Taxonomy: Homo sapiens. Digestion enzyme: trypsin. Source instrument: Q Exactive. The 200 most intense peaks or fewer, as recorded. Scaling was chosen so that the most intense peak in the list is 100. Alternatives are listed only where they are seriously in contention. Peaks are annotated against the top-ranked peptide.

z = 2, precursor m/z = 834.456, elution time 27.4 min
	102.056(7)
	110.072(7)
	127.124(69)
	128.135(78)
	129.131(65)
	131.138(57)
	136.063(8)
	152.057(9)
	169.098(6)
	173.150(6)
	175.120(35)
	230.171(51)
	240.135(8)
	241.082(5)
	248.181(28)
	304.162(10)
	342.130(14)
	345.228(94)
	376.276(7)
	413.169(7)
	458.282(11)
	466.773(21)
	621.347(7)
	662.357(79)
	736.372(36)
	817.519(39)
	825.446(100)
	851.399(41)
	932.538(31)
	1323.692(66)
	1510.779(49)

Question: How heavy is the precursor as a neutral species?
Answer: The m/z less the proton mass (1.00728), all multiplied by 2, is 1666.897 Da.

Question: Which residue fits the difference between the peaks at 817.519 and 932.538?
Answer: The gap equals 115.019 and corresponds to aspartate (D), which has a residue mass of 115.027.

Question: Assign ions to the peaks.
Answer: 175.120 is y1, 345.228 is y3, 817.519 is y5, 932.538 is y6, 466.773 is y6++, 458.282 is b2, 621.347 is b3, 736.372 is b4, 851.399 is b5, 1323.692 is b7, 662.357 is b7++, 825.446 is precursor-H2O++, 230.171 is whole tag, 127.124 is tag reporter, 128.135 is tag reporter, 129.131 is tag reporter, 131.138 is tag reporter

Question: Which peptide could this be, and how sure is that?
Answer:
1. [TMT6plex]-DLYDDK[TMT6plex]DGLR - 99%

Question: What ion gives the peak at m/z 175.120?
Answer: At m/z 175.120 the ion is y1, which denotes the last residue (R), charge 1+.